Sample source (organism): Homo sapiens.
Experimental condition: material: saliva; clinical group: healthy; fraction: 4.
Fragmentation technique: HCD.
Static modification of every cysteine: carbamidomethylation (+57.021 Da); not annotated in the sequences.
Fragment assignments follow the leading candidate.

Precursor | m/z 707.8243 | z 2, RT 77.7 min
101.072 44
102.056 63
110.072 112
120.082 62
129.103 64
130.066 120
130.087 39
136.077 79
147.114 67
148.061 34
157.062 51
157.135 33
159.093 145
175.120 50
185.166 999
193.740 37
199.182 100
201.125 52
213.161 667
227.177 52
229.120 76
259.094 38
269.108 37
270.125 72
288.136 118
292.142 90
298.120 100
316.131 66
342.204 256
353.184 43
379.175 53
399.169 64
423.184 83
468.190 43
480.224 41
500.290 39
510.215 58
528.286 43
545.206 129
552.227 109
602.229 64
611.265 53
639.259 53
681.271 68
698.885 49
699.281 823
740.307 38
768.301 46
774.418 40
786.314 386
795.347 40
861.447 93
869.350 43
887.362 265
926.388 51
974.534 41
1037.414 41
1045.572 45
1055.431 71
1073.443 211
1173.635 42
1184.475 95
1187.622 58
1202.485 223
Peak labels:
148.061 → y1 +E
545.206 → y4 +HME
602.229 → y5 +G
699.281 → y6 +P
786.314 → y7 +S
887.362 → y8 +T
1073.443 → y9 +W
1202.485 → y10 +E
213.161 → b2 +LV
342.204 → b3 +E
528.286 → b4 +W
259.094 → y2-H2O
681.271 → y6-H2O
768.301 → y7-H2O
869.350 → y8-H2O
1055.431 → y9-H2O
1184.475 → y10-H2O
185.166 → a2
500.290 → a4
201.125 → int VE-CO
229.120 → int VE
269.108 → int HM
270.125 → int WT-H2O
288.136 → int WT
292.142 → int PGH
298.120 → int EW-H2O
316.131 → int EW
379.175 → int SPGH
423.184 → int PGHM
552.227 → int PGHME
102.056 → imm E
110.072 → imm H
159.093 → imm W
Sequences that fit:
#1 LVEWTSPGHMEE, probability 99%
Molecular formula: C62H91N15O21S
Precursor mass error: +7.5 ppm
Cleavages seen: 8 of 11
From protein: Serpin B13 (SERPINB13, Q9UIV8)
Residues: 267-278
Precursor neutral mass: 1413.634 Da
Order not fixed by the main ion series: L1-V2, H9-E11